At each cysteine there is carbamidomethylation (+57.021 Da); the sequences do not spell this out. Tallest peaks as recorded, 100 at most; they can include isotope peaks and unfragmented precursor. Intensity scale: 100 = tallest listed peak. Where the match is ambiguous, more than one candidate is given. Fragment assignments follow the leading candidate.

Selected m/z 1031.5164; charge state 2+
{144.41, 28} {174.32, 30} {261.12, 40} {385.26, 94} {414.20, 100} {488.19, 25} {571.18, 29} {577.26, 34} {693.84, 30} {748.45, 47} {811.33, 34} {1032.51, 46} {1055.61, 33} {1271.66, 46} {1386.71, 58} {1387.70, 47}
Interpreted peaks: y(3)+ 385.26; b(4)+ 414.20; b(5)+ 577.26; y(6)+ 748.45; y(9)+ 1055.61; y(11)+ 1271.66; y(12)+ 1386.71
Putative peptide: (+42.01)-SGGK(+42.01)YVDSEGHLYTVPIR
Conf.: probable, 90%
PTMs: acetylation on the N-terminus and acetylation on K4
Chemical formula: C92H140N24O30
Precursor error: +0.7 ppm
Intensity explained: 57%
Bond coverage: 7 of 17
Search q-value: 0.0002
Neutral mass: 2061.018 Da

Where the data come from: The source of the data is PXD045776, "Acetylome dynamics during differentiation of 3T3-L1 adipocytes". This one is from Mus musculus. The digest was prepared with trypsin. Instrument = Q Exactive HF.